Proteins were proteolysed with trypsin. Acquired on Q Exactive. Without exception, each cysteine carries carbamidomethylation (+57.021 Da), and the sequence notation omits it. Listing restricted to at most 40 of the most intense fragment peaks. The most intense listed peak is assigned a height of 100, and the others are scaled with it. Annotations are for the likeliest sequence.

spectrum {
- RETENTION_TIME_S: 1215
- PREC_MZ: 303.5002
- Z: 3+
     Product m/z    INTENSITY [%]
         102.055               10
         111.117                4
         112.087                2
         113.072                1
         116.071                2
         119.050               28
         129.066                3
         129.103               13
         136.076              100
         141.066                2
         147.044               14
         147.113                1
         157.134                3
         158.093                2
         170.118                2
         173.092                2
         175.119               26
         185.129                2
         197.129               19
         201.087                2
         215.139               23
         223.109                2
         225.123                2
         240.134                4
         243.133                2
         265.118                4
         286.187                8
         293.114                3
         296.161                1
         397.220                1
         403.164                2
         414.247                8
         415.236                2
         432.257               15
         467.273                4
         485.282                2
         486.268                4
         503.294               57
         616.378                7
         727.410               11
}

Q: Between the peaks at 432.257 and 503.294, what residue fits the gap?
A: The interval measures 71.037 and matches alanine (A), residue mass 71.037.

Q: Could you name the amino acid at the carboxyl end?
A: Arginine (R)

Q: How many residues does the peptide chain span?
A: 7 amino acid residues.

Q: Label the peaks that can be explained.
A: 102.055 imm E, 112.087 imm R-NH3, 136.076 imm Y, 157.134 internal-LA-CO, 158.093 y1-NH3+, 173.092 internal-AE-CO, 175.119 y1+, 185.129 internal-LA, 201.087 internal-AE, 215.139 internal-EL-CO, 225.123 internal-EL-H2O, 243.133 internal-EL, 265.118 a2+, 286.187 y2-NH3+, 293.114 b2+, 414.247 y3-H2O+, 432.257 y3+, 485.282 y4-H2O+, 486.268 y4-NH3+, 503.294 y4+, 616.378 y5+, 727.410 y6-H2O+

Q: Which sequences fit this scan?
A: YELAEKR
Chance of being right: 99%

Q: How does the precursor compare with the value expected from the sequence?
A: The calculated value is m/z 303.4994, and the resulting error is +2.7 ppm.